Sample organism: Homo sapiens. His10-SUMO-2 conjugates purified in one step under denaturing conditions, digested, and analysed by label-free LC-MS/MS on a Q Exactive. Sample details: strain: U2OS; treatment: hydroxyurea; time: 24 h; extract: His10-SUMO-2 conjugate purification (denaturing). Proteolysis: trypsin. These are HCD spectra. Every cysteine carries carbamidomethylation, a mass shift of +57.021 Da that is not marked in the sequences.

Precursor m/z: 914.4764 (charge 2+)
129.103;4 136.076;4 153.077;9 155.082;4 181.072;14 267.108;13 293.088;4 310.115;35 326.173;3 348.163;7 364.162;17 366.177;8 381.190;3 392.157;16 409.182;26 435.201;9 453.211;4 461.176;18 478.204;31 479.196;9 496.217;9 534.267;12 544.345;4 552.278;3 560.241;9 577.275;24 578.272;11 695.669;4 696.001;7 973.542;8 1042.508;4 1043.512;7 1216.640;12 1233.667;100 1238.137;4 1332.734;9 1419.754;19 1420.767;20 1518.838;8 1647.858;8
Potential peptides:
- (carb)-HEVSVPYAMNLLNGIK | 90%
Molecular formula: C81H130N22O24S | Calculated monoisotopic mass: 1826.9349 Da | Error: +1.8 ppm | Cleavages seen: 7 of 15 | Source protein: RNA-binding protein 7 (RBM7, Q9Y580) | Species: Homo sapiens
Marked peaks:
| m/z | ion |
|---|---|
| 129.103 | y1-H2O |
| 136.076 | imm. Y |
| 153.077 | a1 |
| 181.072 | b1 |
| 310.115 | b2 |
| 381.190 | a3 |
| 409.182 | b3 |
| 478.204 | b4-H2O |
| 496.217 | b4 |
| 544.345 | y5 |
| 577.275 | b5-H2O |
| 973.542 | y9 |
| 1216.640 | y11-NH3 |
| 1233.667 | y11 |
| 1332.734 | y12 |
| 1419.754 | y13 |
| 1420.767 | y13 M+1 |
| 1518.838 | y14 |
| 1647.858 | y15 |